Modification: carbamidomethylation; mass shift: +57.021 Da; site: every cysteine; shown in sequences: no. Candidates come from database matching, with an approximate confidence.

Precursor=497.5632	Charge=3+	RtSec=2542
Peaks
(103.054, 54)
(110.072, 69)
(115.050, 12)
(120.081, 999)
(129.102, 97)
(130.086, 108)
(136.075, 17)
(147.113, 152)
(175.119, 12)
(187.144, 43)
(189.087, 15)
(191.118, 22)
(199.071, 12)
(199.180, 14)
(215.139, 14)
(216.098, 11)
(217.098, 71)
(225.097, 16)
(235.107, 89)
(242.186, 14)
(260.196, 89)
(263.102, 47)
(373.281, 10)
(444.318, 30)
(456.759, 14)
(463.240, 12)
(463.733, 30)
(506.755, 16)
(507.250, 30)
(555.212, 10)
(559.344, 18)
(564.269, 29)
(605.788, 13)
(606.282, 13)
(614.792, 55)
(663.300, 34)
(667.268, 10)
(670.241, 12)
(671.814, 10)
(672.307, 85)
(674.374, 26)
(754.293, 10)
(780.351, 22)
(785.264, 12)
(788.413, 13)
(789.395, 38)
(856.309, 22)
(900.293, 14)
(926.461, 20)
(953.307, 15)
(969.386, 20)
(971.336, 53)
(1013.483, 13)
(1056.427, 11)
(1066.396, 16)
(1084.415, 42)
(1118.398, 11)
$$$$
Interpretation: FDTNSHN(+0.98)DDALLK
Assignment confidence: good
Other possibilities: FDTN(+0.98)SHNDDALLK, speculative
Modified residues: deamidation on N7 | Precursor mass error: -0.5 ppm | Share of listed intensity explained: 79% | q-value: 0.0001 | Taxon: Homo sapiens | Order taken from the database: none
Matched peaks for the first candidate: {"120.081": "immonium F", "147.113": "y1+", "130.086": "y1-NH3+", "129.102": "y1-H2O+", "260.196": "y2+", "235.107": "a2+", "672.307": "y12++", "110.072": "immonium H", "614.792": "y11++", "263.102": "b2+", "187.144": "y3++", "789.395": "y7+", "663.300": "y12-H2O++", "444.318": "y4+", "463.733": "y8++", "507.250": "y9++", "564.269": "y10++", "674.374": "y6+", "926.461": "y8+", "559.344": "y5+", "225.097": "int(SH)", "242.186": "y2-H2O+", "1013.483": "y9+", "605.788": "y11-H2O++", "606.282": "y11-NH3++", "1118.398": "b10+", "216.098": "int(TN)", "373.281": "y3+"}

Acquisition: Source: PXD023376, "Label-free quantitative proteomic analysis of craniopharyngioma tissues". The sample was taken from Homo sapiens. Recorded for this sample: material: tumor tissue; clinical group: adamantinomatous craniopharyngioma. Peptides were generated by digestion with trypsin. Instrument: Q Exactive Plus (fragmentation by HCD).